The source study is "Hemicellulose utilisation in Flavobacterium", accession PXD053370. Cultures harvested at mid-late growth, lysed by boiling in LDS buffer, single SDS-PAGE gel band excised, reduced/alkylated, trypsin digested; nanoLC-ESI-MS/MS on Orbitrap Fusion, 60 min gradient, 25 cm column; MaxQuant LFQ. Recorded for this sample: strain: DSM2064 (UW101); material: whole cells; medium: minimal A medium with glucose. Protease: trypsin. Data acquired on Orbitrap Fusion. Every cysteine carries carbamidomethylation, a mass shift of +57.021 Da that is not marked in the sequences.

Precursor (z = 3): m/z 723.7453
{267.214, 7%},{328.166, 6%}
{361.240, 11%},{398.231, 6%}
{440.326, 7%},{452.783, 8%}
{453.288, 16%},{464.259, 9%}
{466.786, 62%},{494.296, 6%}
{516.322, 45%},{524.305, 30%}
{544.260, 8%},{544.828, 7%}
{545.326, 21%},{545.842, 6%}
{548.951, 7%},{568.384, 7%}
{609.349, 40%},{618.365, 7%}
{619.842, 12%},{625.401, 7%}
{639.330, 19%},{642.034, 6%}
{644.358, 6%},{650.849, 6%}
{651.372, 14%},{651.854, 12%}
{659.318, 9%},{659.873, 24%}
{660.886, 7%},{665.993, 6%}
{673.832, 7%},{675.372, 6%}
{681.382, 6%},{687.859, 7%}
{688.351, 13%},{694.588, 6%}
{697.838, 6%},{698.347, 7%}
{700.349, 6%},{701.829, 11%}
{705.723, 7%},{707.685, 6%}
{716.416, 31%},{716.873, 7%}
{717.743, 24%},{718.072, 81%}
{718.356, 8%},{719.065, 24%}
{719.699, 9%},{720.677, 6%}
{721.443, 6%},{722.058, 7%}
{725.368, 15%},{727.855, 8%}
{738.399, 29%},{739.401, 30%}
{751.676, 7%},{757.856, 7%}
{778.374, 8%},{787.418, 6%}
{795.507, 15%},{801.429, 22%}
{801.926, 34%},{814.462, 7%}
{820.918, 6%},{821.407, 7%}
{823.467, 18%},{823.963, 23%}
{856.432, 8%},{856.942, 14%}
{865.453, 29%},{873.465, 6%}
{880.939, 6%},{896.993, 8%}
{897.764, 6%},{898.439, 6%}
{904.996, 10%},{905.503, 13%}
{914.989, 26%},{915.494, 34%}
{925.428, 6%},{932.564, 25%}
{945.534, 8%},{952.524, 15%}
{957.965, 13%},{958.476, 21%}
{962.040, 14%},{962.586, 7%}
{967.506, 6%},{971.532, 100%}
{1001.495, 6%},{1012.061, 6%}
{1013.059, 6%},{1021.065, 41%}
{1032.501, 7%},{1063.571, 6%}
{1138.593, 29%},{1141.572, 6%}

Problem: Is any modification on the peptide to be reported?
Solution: No, nothing to report.

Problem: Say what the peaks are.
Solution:
- 361.240: y_3
- 440.326: b_4
- 466.786: b_9++
- 516.322: b_10++
- 524.305: y_4
- 544.828: b_11++
- 568.384: b_5
- 609.349: b_12++
- 625.401: b_6
- 639.330: y_5
- 659.873: b_13++
- 687.859: y_12++
- 716.416: b_14++
- 717.743: parent-H2O+++
- 718.072: parent-NH3+++
- 738.399: y_6
- 795.507: b_8
- 801.429: y_15++
- 801.926: y_15++ 13C
- 814.462: b_16-H2O++
- 823.467: b_16++
- 823.963: b_16++ 13C
- 856.942: y_16-NH3++
- 865.453: y_16++
- 904.996: b_17++
- 905.503: b_17++ 13C
- 914.989: y_17++
- 915.494: y_17++ 13C
- 932.564: b_9
- 952.524: y_8
- 971.532: y_18++
- 1012.061: b_19++
- 1021.065: y_19++
- 1063.571: y_9-H2O
- 1138.593: y_10

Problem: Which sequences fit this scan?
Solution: KVLVQGIGHVGETLVDYLTK
Match confidence: 99%

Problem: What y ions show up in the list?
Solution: y3, y4, y5, y6, y8, y10, y12, y15, y16, y17, y18 and y19.

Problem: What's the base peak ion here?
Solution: It is y_18++ at m/z 971.532: the last 18 residues (LVQGIGHVGETLVDYLTK), charge 2+.

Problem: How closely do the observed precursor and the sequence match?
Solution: The mass error is -3.0 ppm, as the calculated m/z is 723.7474.